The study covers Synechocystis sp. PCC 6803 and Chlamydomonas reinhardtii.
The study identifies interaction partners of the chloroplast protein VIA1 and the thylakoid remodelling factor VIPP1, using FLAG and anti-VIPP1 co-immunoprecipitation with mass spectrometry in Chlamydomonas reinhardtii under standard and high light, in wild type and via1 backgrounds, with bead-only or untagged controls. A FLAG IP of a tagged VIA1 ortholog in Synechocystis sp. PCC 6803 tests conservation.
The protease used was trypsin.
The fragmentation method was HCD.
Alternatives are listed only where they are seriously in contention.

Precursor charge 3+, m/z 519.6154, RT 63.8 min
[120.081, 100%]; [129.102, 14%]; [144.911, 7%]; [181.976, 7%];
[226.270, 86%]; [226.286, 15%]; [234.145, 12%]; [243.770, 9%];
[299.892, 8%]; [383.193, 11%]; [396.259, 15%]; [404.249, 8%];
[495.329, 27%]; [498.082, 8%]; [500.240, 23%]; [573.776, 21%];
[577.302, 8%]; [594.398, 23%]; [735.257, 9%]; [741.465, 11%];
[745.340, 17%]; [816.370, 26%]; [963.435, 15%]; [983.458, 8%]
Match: KGPLVVFAN[Ammonia-loss]DEGISK, probability 70%
Measured neutral mass: 1555.824 Da
Fragment annotation:
m/z 120.081: imm F
m/z 129.102: y1-H2O
m/z 234.145: y2
m/z 396.259: b4
m/z 404.249: y4
m/z 495.329: b5
m/z 577.302: b11^2
m/z 594.398: b6
m/z 741.465: b7
m/z 745.340: y7
m/z 816.370: y8
m/z 963.435: y9